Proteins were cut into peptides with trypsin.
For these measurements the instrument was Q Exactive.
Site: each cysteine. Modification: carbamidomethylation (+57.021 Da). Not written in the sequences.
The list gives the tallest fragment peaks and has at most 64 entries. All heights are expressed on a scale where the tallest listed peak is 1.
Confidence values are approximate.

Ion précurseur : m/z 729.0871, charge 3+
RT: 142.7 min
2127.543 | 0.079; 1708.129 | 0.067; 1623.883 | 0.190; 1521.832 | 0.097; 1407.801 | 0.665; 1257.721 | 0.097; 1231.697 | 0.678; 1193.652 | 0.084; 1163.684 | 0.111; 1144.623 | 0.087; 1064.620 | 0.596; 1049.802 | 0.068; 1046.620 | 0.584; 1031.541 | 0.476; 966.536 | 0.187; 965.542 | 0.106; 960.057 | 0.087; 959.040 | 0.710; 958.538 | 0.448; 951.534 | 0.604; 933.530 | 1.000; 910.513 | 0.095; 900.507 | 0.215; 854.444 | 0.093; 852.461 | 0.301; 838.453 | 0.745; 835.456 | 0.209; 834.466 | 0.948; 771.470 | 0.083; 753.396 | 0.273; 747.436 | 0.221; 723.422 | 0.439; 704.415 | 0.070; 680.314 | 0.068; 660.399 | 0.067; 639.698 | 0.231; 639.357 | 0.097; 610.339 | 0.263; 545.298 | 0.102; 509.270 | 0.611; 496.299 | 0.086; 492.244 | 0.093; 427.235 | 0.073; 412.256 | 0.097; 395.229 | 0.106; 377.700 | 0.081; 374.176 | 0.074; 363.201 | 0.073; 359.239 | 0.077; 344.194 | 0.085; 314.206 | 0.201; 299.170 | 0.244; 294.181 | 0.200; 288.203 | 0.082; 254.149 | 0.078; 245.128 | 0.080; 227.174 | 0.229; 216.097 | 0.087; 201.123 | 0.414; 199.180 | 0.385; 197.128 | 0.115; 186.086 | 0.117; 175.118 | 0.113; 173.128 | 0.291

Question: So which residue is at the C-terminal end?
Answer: Arginine (R).

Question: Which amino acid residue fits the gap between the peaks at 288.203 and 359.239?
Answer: The gap equals 71.036 and corresponds to alanine (A), which has a residue mass of 71.037.

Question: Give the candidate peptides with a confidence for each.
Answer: GVIPPVTNPFVLLDLNHAIR [0.99]

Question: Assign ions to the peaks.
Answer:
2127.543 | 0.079 unknown; 1708.129 | 0.067 unknown; 1623.883 | 0.190 unknown; 1521.832 | 0.097 y13; 1407.801 | 0.665 y12; 1257.721 | 0.097 unknown; 1231.697 | 0.678 unknown; 1193.652 | 0.084 unknown; 1163.684 | 0.111 y10; 1144.623 | 0.087 unknown; 1064.620 | 0.596 y9; 1049.802 | 0.068 unknown; 1046.620 | 0.584 y9-H2O; 1031.541 | 0.476 unknown; 966.536 | 0.187 unknown; 965.542 | 0.106 unknown; 960.057 | 0.087 unknown; 959.040 | 0.710 y17++ isotope; 958.538 | 0.448 y17++; 951.534 | 0.604 y8; 933.530 | 1.000 y8-H2O; 910.513 | 0.095 unknown; 900.507 | 0.215 unknown; 854.444 | 0.093 unknown; 852.461 | 0.301 unknown; 838.453 | 0.745 y7; 835.456 | 0.209 unknown; 834.466 | 0.948 unknown; 771.470 | 0.083 unknown; 753.396 | 0.273 unknown; 747.436 | 0.221 unknown; 723.422 | 0.439 y6; 704.415 | 0.070 y12++; 680.314 | 0.068 unknown; 660.399 | 0.067 unknown; 639.698 | 0.231 unknown; 639.357 | 0.097 y17+++; 610.339 | 0.263 y5; 545.298 | 0.102 unknown; 509.270 | 0.611 internal PPVTN; 496.299 | 0.086 y4; 492.244 | 0.093 unknown; 427.235 | 0.073 unknown; 412.256 | 0.097 unknown; 395.229 | 0.106 internal PPVT; 377.700 | 0.081 unknown; 374.176 | 0.074 unknown; 363.201 | 0.073 unknown; 359.239 | 0.077 y3; 344.194 | 0.085 internal PFV; 314.206 | 0.201 unknown; 299.170 | 0.244 unknown; 294.181 | 0.200 internal PPV; 288.203 | 0.082 y2; 254.149 | 0.078 unknown; 245.128 | 0.080 unknown; 227.174 | 0.229 unknown; 216.097 | 0.087 unknown; 201.123 | 0.414 unknown; 199.180 | 0.385 unknown; 197.128 | 0.115 unknown; 186.086 | 0.117 unknown; 175.118 | 0.113 y1; 173.128 | 0.291 unknown
Probably co-isolated: TVLIMELINNVAK (2+), giving 201.123 -> b2, 314.206 -> b3, 771.470 -> y7, 900.507 -> y8, 1257.721 -> y11